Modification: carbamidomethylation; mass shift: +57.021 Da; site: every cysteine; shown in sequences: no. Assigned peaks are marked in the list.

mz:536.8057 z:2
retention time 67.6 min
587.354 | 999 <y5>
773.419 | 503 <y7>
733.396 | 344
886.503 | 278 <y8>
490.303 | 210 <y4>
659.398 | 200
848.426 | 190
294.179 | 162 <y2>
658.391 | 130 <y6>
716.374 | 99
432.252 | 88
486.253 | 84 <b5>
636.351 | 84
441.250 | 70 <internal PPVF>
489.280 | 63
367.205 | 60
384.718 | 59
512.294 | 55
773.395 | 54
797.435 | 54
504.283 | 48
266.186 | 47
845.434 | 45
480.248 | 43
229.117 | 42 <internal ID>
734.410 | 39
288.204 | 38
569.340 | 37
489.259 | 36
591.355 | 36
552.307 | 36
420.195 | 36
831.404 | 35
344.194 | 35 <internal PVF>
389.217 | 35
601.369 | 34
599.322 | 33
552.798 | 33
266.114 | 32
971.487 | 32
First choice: SVIDAPPVFK
Conf.: 0.99
Mods: none
Formula: C51H81N11O14
Monoisotopic mass: 1071.5964 Da
Explained intensity: 55%
Bonds covered: 6 of 9
From protein: Fatty acid synthase subunit alpha (fas2, Q10289)
Location: 478-487
Organism: Schizosaccharomyces pombe
Measured neutral mass: 1071.597 Da

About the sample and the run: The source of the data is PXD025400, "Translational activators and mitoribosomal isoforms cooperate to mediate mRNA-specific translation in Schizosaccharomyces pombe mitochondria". Derived from Schizosaccharomyces pombe 927. Digested with trypsin. Spectra were acquired on timsTOF Pro.